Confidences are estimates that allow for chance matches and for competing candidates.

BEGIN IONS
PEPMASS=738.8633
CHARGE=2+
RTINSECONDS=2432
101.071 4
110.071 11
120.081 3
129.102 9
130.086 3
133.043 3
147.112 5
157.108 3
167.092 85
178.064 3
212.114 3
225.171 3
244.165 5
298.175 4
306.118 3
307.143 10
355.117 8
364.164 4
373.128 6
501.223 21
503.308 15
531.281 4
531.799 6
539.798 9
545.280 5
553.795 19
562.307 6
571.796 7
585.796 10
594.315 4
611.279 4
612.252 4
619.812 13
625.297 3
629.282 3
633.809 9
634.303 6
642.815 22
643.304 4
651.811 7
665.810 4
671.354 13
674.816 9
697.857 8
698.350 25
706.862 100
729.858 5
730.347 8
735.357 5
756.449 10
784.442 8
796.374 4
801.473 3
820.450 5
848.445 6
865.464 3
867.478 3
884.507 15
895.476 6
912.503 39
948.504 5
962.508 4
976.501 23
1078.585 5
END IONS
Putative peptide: RLGM[+15.9949]FNIQH[+57.0215]C[+57.0215]K - good
Cleavages seen: 5 of 10
Order not shown by the fragments: R1-N6
Peaks accounted for: 147.112: y1; 307.143: y2; 501.223: y3; 629.282: y4; 735.357: b6; 848.445: b7; 976.501: b8; 585.796: b9(2+); 665.810: b10(2+); 129.102: y1-18; 130.086: y1-17; 612.252: y4-17; 784.442: b7-64; 912.503: b8-64; 820.450: a7; 948.504: a8; 706.862: prec-64(2+); 729.858: prec-18(2+); 730.347: prec-17(2+); 101.071: imm. Q; 110.071: imm. H; 120.081: imm. F; 133.043: imm. C(cam)

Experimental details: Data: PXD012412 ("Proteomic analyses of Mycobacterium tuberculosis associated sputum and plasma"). The study's record names Mycobacterium tuberculosis and Homo sapiens. Recorded for this sample: extract: FASP tryptic digest. Proteins were digested with trypsin. Instrument: Q Exactive (fragmentation by HCD).